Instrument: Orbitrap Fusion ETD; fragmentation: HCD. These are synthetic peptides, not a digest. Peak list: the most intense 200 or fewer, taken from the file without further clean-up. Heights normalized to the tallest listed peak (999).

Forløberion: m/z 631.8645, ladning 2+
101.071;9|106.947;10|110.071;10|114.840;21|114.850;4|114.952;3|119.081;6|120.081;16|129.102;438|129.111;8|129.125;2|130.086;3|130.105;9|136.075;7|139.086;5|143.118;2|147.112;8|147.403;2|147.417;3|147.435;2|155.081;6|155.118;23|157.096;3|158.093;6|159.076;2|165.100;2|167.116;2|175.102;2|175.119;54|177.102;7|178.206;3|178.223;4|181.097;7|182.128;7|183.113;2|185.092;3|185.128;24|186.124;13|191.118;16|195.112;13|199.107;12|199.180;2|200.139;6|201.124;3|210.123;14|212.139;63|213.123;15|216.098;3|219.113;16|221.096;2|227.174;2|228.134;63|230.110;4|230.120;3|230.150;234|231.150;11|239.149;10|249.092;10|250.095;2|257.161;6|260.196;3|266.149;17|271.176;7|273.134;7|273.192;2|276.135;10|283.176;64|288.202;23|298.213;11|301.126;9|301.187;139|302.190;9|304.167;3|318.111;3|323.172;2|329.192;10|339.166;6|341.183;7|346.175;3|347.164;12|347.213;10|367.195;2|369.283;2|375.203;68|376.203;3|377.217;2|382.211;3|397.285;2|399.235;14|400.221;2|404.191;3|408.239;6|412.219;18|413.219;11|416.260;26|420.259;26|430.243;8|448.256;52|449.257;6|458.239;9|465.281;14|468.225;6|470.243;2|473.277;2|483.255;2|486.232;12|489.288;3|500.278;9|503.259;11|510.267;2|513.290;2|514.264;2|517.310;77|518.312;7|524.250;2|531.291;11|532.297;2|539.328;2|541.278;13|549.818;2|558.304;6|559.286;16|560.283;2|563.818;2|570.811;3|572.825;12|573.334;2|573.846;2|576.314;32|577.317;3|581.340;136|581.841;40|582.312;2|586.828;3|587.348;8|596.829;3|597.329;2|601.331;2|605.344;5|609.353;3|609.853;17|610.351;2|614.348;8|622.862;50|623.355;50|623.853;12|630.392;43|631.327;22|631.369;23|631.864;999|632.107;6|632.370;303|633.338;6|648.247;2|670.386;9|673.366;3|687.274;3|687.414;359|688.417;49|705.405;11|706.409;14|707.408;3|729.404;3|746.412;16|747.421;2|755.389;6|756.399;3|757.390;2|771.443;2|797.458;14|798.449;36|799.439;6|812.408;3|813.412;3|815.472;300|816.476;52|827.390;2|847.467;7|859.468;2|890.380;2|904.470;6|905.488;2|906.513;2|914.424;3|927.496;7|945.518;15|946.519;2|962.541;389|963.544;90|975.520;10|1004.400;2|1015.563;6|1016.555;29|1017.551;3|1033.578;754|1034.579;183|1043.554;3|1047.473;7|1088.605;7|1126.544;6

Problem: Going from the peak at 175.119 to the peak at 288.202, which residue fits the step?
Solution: It works out to 113.083, which fits leucine or isoleucine (L/I) (residue mass 113.084).

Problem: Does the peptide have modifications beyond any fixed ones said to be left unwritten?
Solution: No modification to report.

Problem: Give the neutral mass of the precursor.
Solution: Computed: 1261.714 Da. Method: (m/z − 1.00728) × 2.

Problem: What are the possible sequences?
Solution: {"TKAFQGLTQLR": "very high, 99%"}

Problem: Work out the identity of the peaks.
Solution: 101.071 (Imm-Q) | 120.081 (Imm-F) | 129.111 (Imm-R) | 158.093 (y1-NH3) | 175.119 (y1) | 191.118 (int AF-CO) | 200.139 (int KA) | 212.139 (b2-H2O) | 213.123 (b2-NH3) | 219.113 (int AF) | 230.110 (int TQ) | 230.150 (b2) | 231.150 (b2 M+1) | 271.176 (y2-NH3) | 273.192 (a3) | 276.135 (int FQ) | 283.176 (b3-H2O) | 288.202 (y2) | 301.187 (b3) | 302.190 (b3 M+1) | 347.213 (int KAF) | 399.235 (y3-NH3) | 400.221 (int QGLT) | 404.191 (int AFQG) | 408.239 (y7++) | 416.260 (y3) | 420.259 (a4) | 430.243 (b4-H2O) | 448.256 (b4) | 449.257 (b4 M+1) | 500.278 (y4-NH3) | 517.310 (y4) | 518.312 (y4 M+1) | 558.304 (b5-H2O) | 559.286 (b5-NH3) | 560.283 (b5-NH3 M+1) | 572.825 (y10-NH3++) | 573.334 (y10-NH3++ M+1) | 573.846 (y10-NH3++ M+2) | 576.314 (b5) | 577.317 (b5 M+1) | 581.340 (y10++) | 581.841 (y10++ M+1) | 622.862 (p-H2O++) | 623.355 (p-NH3++) | 623.853 (p-NH3++ M+1) | 631.864 (p++) | 632.370 (p++ M+1) | 670.386 (y6-NH3) | 687.414 (y6) | 688.417 (y6 M+1) | 746.412 (b7) | 747.421 (b7 M+1) | 797.458 (y7-H2O) | 798.449 (y7-NH3) | 815.472 (y7) | 816.476 (y7 M+1) | 847.467 (b8) | 945.518 (y8-NH3) | 946.519 (y8-NH3 M+1) | 962.541 (y8) | 963.544 (y8 M+1) | 975.520 (b9) | 1015.563 (y9-H2O) | 1016.555 (y9-NH3) | 1017.551 (y9-NH3 M+1) | 1033.578 (y9) | 1034.579 (y9 M+1) | 1088.605 (b10)

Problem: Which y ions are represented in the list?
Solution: y1, y2, y3, y4, y6, y7, y8, y9 and y10.

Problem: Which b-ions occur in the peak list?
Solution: b2, b3, b4, b5, b7, b8, b9 and b10.

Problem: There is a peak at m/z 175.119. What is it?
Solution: m/z 175.119 is labelled y1, which refers to the last residue (R), charge 1+.